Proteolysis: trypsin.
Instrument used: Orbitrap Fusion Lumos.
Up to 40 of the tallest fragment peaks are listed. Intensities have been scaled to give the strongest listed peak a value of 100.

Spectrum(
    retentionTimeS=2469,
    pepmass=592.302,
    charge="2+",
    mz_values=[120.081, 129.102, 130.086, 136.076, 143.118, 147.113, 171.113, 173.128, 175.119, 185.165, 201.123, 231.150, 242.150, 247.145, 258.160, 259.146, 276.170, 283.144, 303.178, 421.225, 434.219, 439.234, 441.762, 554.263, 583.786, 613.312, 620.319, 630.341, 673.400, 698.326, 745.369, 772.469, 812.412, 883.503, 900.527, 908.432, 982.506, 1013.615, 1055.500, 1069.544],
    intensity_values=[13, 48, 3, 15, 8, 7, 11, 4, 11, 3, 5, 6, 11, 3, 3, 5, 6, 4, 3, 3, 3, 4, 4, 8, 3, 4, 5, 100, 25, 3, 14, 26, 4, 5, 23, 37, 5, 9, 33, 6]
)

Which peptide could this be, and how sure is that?
KFYDPVMGAR, probability 99%

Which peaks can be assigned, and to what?
- 630.341: y6
- 908.432: y8
- 1055.500: y9
- 136.076: Y immonium
- 745.369: y7
- 120.081: F immonium
- 175.119: y1
- 554.263: b4
- 276.170: b2
- 259.146: b2-NH3
- 613.312: y6-NH3
- 439.234: b3
- 421.225: b3-H2O
- 583.786: precursor-NH3(2+)
- 434.219: y4
- 258.160: b2-H2O
- 303.178: y3